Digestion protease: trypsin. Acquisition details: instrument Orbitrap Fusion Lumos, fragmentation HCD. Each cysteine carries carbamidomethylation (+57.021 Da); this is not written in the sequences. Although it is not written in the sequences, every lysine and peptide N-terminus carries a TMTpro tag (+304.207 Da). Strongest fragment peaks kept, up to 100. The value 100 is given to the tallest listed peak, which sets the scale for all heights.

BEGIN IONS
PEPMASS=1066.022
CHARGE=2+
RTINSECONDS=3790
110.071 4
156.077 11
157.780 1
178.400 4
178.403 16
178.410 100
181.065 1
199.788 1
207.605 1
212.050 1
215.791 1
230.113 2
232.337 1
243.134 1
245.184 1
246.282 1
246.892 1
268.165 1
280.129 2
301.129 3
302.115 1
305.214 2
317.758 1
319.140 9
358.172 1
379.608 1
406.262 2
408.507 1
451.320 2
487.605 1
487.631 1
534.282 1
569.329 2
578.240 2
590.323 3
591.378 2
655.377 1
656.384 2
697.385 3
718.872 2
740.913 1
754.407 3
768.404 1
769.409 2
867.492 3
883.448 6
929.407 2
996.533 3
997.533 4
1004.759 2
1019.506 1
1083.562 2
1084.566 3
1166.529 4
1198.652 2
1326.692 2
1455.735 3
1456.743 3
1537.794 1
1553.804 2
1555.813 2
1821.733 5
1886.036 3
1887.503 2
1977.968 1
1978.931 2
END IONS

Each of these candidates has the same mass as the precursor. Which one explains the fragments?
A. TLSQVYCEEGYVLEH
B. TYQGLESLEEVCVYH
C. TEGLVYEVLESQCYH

TYQGLESLEEVCVYH (B).

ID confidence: high
Ions assigned:
* 156.077 = y1
* 319.140 = y2
* 110.071 = Imm-H
* 867.492 = b5
* 301.129 = y2-H2O
* 1084.566 = b7 13C
* 754.407 = b4
* 996.533 = b6
* 697.385 = b3
* 406.262 = b1
* 1083.562 = b7
* 1553.804 = b11
* 305.214 = whole tag
* 569.329 = b2
* 578.240 = y4